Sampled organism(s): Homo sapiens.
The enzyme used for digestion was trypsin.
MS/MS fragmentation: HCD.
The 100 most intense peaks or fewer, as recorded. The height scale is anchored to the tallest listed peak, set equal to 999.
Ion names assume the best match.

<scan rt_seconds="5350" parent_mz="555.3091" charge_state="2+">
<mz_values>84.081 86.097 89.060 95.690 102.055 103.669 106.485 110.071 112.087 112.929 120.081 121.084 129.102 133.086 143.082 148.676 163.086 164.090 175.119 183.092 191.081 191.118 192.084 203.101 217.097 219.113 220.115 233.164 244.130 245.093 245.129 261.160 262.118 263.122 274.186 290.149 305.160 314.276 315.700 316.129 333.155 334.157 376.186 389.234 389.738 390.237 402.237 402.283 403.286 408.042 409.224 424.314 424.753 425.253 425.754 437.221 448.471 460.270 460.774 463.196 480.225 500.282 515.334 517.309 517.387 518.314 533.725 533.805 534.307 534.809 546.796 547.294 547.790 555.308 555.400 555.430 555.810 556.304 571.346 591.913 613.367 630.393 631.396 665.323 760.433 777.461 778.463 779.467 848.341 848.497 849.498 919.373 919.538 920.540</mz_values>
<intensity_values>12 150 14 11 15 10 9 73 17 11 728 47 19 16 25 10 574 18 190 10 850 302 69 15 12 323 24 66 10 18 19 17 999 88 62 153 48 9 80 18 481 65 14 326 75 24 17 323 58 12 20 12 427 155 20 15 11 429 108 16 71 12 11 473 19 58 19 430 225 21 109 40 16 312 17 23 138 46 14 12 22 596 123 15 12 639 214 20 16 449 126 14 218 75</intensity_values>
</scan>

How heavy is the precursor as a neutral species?
The calculation (m/z − 1.00728) × 2 returns 1108.604 Da.

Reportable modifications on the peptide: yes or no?
Yes, it has carbamylation on the N-terminus.

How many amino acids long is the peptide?
9 residues in total.

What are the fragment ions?
175.119 y1 +R; 274.186 y2 +V; 402.283 y3 +K; 517.309 y4 +D; 630.393 y5 +I; 315.700 y5^2; 777.461 y6 +F; 389.234 y6^2; 848.497 y7 +A; 424.753 y7^2; 919.538 y8 +A; 460.270 y8^2; 191.081 b1 +[Carbamyl]-F; 262.118 b2 +A; 333.155 b3 +A; 480.225 b4 +F; 500.282 y4-17; 613.367 y5-17; 760.433 y6-17; 163.086 a1; 305.160 a3; 546.796 p-17^2; 555.308 p^2; 143.082 int. AA; 191.118 int. AF-28; 219.113 int. AF; 233.164 int. FI-28; 244.130 int. DK; 261.160 int. FI; 290.149 int. AAF; 376.186 int. FID; 84.081 Imm-K-17; 86.097 Imm-L/I; 112.087 Imm-R-17; 120.081 Imm-F; 121.084 Imm-F isotope; 164.090 a1 isotope; 192.084 b1 isotope; 220.115 int. AF isotope; 263.122 b2 isotope; 334.157 b3 isotope; 389.738 y6^2 isotope; 390.237 y6^2 2nd isotope; 403.286 y3 isotope; 425.253 y7^2 isotope; 425.754 y7^2 2nd isotope; 460.774 y8^2 isotope; 518.314 y4 isotope; 547.294 p-17^2 isotope; 555.810 p^2 isotope; 631.396 y5 isotope; 778.463 y6 isotope; 779.467 y6 2nd isotope; 849.498 y7 isotope; 920.540 y8 isotope

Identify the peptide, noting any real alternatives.
- [Carbamyl]-FAAFIDKVR (99%)

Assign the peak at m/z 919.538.
At m/z 919.538 the ion is y8, which denotes the last 8 residues (AAFIDKVR), charge 1+.

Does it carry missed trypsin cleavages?
Cleavage was missed after K7, for a total of 1.